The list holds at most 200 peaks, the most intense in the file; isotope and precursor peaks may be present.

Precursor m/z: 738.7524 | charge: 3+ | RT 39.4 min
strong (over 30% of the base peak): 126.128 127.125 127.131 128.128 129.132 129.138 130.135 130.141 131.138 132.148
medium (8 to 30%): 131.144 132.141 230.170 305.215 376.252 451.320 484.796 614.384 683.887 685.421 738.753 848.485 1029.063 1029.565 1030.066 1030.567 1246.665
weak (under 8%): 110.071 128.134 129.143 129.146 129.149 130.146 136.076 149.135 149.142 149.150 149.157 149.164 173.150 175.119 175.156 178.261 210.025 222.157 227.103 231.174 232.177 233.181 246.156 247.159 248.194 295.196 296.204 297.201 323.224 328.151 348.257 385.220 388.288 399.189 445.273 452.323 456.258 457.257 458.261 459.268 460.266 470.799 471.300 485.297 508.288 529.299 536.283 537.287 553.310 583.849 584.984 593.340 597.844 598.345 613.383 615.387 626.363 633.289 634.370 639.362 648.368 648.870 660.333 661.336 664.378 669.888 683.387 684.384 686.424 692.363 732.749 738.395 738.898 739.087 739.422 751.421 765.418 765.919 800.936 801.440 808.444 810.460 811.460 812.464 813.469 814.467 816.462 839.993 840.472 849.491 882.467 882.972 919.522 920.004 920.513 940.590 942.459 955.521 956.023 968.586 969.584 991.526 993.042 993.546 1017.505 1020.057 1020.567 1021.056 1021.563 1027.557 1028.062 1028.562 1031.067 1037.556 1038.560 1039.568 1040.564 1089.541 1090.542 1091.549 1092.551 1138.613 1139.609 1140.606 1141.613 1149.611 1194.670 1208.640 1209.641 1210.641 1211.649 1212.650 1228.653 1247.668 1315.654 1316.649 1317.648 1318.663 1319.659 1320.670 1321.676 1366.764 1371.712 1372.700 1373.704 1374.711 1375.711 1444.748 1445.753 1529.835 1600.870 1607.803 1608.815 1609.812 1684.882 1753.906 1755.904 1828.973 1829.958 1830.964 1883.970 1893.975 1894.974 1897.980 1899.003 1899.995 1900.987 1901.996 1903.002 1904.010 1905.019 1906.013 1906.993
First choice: [+304.2071]-AC[+57.0215]K[+304.2071]PETAYAYK[+304.2071] (confidence 0.99)
Precursor error: +0.8 ppm | Intensity explained: 74% | Backbone bonds with an ion: 10 of 10 | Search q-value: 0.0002
Ions assigned: reporter ion (126.128), reporter ion (127.125), reporter ion (127.131), reporter ion (128.128), reporter ion (128.134), reporter ion (129.132), reporter ion (129.138), reporter ion (129.143), reporter ion (130.135), reporter ion (130.141), reporter ion (130.146), reporter ion (131.138), reporter ion (131.144), reporter ion (132.141), reporter ion (132.148), Y immonium (136.076), int. PE (227.103), intact tag (305.215), int. PET (328.151), a1 (348.257), b1 (376.252), int. PETA (399.189), y1 (451.320), y1 13C (452.323), y5(2+) (460.266), b3(2+) (484.796), b3(2+) 13C (485.297), a2 (508.288), b2 (536.283), b2 13C (537.287), int. C[+57.0215]K[+304.2071] (593.340), b5(2+) (597.844), b5(2+) 13C (598.345), y2 (614.384), y2 13C (615.387), int. PETAYA (633.289), b6-H2O(2+) (639.362), b6(2+) (648.368), b6(2+) 13C (648.870), b7(2+) (683.887), b7(2+) 13C (684.384), y3 (685.421), y3 13C (686.424), precursor-H2O(3+) (732.749), precursor(3+) (738.753), precursor(3+) 13C (739.087), precursor(3+) 13C2 (739.422), b8(2+) (765.418), b8(2+) 13C (765.919), b9(2+) (800.936), b9(2+) 13C (801.440), y9(2+) (839.993), y4 (848.485), y4 13C (849.491), b10(2+) (882.467), b10(2+) 13C (882.972), y5 (919.522), y10(2+) (920.004), y10(2+) 13C (920.513), a3 (940.590), b3 (968.586), b3 13C (969.584), y6 (1020.567), y6 13C (1021.563), y7 (1149.611), y8-H2O (1228.653), y8 (1246.665), y8 13C (1247.668), b7 (1366.764), b8 (1529.835), b9 (1600.870)

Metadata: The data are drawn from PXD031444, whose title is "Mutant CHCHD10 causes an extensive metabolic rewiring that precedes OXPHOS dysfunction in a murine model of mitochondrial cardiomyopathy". The biological source of the sample is Mus musculus. Sample details: material: heart. Proteolysis was carried out with trypsin. The measurements used Orbitrap Fusion Lumos as the mass spectrometer and HCD for fragmentation.